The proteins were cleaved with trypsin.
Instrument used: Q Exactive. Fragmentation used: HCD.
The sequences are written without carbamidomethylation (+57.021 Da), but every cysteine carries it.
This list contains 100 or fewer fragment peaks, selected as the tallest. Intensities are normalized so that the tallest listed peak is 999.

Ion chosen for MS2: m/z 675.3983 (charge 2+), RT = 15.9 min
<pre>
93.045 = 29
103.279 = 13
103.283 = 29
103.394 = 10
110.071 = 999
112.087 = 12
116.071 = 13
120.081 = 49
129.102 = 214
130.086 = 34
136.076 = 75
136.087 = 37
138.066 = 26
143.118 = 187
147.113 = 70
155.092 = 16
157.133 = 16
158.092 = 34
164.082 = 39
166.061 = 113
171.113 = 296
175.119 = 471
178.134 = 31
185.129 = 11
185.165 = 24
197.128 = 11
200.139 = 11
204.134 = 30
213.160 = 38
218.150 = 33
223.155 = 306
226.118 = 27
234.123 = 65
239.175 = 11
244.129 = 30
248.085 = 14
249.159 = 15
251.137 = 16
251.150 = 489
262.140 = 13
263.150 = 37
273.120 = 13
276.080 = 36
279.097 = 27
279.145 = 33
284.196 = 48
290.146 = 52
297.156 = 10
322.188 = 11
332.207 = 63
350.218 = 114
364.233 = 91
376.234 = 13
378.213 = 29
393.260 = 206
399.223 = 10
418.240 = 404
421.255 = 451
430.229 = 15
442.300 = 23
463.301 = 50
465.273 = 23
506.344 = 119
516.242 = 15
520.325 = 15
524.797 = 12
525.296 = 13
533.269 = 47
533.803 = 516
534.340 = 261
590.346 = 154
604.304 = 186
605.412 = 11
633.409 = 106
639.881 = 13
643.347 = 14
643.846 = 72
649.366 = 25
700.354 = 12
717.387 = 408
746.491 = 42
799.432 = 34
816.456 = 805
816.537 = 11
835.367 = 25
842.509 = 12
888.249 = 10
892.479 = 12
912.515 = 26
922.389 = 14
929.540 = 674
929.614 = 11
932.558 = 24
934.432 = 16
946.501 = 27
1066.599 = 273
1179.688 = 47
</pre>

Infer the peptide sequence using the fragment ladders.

The precursor at m/z 675.3983, charge 2+, has a neutral mass of 1348.782 Da.

y ladder, read from the C-terminal end, beginning with water plus a proton (19.018):
y1 175.119: +156.101 = R
y2 290.146: +115.027 = D
y3 418.240: +128.094 = K
y4 533.269: +115.029 = D
y5 604.304: +71.035 = A
y6 717.387: +113.083 = L/I
y7 816.456: +99.069 = V
y8 929.540: +113.084 = L/I
y9 1066.599: +137.059 = H
y10 1179.688: +113.089 = L/I
Delta (MH+ - last y): 170.10 = a gap that may be A + V, or G + L/I (this step gives no order)

b series from the N-terminal end, starting value H+ (1.007):
b2 171.113: +170.106 = a gap that may be A + V, or G + L/I (this step gives no order)
b3 284.196: +113.083 = L/I
b4 421.255: +137.059 = H
b5 534.340: +113.085 = L/I
b6 633.409: +99.069 = V
b7 746.491: +113.082 = L/I
b(n) 932.558: +186.067 = a gap that may be W, or A + D, or E + G (this step gives no order)
From the final b ion to the full peptide (MH+, water subtracted): 399.22 = a gap, not read here

These steps get as far as <gap 170.106>LHLVLADKDR, leaving the gaps open. L stands for leucine or isoleucine, which have the same mass.

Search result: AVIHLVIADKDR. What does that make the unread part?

170.106: AV, 170.106 by calculation
The peptide's calculated mass is 1348.783 Da.

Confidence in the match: secure
Peaks accounted for:
m/z 110.071: imm H
m/z 816.456: y7
m/z 929.540: y8
m/z 533.803: y9++
m/z 251.150: int. IH
m/z 175.119: y1
m/z 421.255: b4
m/z 717.387: y6
m/z 418.240: y3
m/z 223.155: int. IH-CO
m/z 171.113: b2
m/z 1066.599: y9
m/z 534.340: b5
m/z 393.260: a4
m/z 143.118: a2
m/z 604.304: y5
m/z 590.346: y10++
m/z 506.344: a5
m/z 350.218: int. VIH
m/z 633.409: b6
m/z 364.233: int. IHL
m/z 290.146: y2
m/z 463.301: int. VIHL
m/z 284.196: b3
m/z 533.269: y4
m/z 1179.688: y10
m/z 746.491: b7
m/z 213.160: int. VI
m/z 158.092: y1-NH3
m/z 799.432: y7-NH3
m/z 244.129: int. DK
m/z 912.515: y8-NH3
m/z 185.165: int. VI-CO
m/z 932.558: b9
m/z 465.273: y8++
m/z 157.133: int. IA-CO
m/z 516.242: y4-NH3
m/z 273.120: y2-NH3
m/z 639.881: y11++
m/z 525.296: y9-H2O++ 13C
m/z 112.087: imm R-NH3
m/z 524.797: y9-H2O++
m/z 185.129: int. IA
m/z 605.412: a6
m/z 399.223: int. VIAD